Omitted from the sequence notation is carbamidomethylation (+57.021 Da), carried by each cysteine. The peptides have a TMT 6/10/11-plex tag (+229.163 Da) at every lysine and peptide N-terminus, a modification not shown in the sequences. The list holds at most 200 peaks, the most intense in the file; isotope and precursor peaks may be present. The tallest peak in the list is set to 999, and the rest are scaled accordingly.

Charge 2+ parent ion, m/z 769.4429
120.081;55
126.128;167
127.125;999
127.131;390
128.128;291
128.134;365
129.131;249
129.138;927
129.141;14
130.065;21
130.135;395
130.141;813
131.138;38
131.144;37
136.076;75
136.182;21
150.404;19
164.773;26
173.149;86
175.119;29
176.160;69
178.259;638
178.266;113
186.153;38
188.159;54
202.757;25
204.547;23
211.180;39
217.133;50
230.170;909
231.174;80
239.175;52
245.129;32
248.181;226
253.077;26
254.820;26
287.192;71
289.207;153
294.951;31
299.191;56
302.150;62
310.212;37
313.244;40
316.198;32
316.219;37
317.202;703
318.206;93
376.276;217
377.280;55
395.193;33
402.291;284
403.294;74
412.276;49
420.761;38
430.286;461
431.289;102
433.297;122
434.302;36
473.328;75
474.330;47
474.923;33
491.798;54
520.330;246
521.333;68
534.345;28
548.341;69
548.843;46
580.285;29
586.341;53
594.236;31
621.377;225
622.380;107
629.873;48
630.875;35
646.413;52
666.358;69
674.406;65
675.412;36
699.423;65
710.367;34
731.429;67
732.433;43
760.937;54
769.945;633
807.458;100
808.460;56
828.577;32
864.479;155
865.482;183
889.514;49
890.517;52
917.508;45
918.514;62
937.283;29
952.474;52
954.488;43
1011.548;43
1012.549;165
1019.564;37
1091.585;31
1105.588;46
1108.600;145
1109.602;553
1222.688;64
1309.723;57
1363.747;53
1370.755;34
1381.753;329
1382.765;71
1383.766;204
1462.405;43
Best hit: SLPFGWTSGK [near certain]
Mods: only the fixed ones
Elemental formula: C67[13C]8H114N14[15N]2O18
Calculated mass: 1536.8706 Da
Share of listed intensity explained: 64%
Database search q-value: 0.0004
Neutral mass: 1536.871 Da
Residues whose order the peaks leave open: none
Annotation: [(127.125, "reporter ion"), (129.138, "reporter ion"), (230.170, "tag ion"), (130.141, "reporter ion"), (317.202, "b1+"), (430.286, "b2+"), (130.135, "reporter ion"), (127.131, "reporter ion"), (128.134, "reporter ion"), (128.128, "reporter ion"), (402.291, "a2+"), (129.131, "reporter ion"), (520.330, "y3+"), (621.377, "y4+"), (376.276, "y1+"), (126.128, "reporter ion"), (864.479, "y6+"), (289.207, "a1+"), (1108.600, "y8+"), (433.297, "y2+"), (622.380, "y4+ iso1"), (431.289, "b2+ iso1"), (807.458, "y5+"), (318.206, "b1+ iso1"), (231.174, "tag ion iso1"), (403.294, "a2+ iso1"), (521.333, "y3+ iso1"), (731.429, "b5+"), (674.406, "b4+"), (302.150, "PFG internal"), (808.460, "y5+ iso1"), (377.280, "y1+ iso1"), (120.081, "immonium F"), (646.413, "a4+"), (890.517, "a6+ iso1"), (889.514, "a6+"), (412.276, "b2-H2O+"), (1105.588, "b8+"), (917.508, "b6+"), (732.433, "b5+ iso1"), (1011.548, "y7+"), (131.138, "reporter ion"), (131.144, "reporter ion"), (434.302, "y2+ iso1"), (675.412, "b4+ iso1"), (129.141, "reporter ion")]

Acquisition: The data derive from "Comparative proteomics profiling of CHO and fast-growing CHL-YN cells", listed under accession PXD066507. The sample analysed here came from Cricetulus griseus. Recorded for this sample: tmt channels: CHO-K1-IgG cells, CHL-YN-IgG cells, lung tissue (triplicates); fraction: 23. The sample was digested using trypsin. Mass spectrometer Orbitrap Fusion Lumos, fragmentation HCD.